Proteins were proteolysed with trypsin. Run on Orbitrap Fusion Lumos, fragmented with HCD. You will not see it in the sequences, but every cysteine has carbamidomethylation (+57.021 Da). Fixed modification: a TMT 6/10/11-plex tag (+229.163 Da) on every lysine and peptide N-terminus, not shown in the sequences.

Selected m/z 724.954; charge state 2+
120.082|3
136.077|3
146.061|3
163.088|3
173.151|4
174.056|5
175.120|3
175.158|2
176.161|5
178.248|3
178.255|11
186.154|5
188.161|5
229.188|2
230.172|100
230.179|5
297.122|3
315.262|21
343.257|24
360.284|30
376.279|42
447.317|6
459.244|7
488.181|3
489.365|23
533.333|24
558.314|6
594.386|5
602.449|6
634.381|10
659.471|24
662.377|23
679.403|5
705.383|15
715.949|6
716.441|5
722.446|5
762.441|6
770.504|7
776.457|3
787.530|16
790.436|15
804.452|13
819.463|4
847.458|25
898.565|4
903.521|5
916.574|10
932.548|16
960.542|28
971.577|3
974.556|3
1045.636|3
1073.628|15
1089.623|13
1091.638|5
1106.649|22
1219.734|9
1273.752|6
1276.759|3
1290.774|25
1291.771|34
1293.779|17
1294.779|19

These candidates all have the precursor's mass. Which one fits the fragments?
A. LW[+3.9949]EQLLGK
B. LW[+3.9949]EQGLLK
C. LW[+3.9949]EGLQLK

Answer: B (LW[+3.9949]EQGLLK). The b and y ions that match come to 11 for A, 14 for B and 10 for C.

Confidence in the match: fairly confident, 90%
Interpreted peaks: 230.172 [whole tag]; 315.262 [a1]; 343.257 [b1]; 376.279 [y1]; 489.365 [y2]; 533.333 [b2]; 602.449 [y3]; 634.381 [a3]; 659.471 [y4]; 662.377 [b3]; 715.949 [precursor-18^2]; 716.441 [precursor-17^2]; 762.441 [a4]; 770.504 [y5-17]; 787.530 [y5]; 790.436 [b4]; 819.463 [a5]; 847.458 [b5]; 898.565 [y6-18]; 916.574 [y6]; 932.548 [a6]; 960.542 [b6]; 1045.636 [a7]; 1073.628 [b7]; 1089.623 [y7-17]; 1106.649 [y7]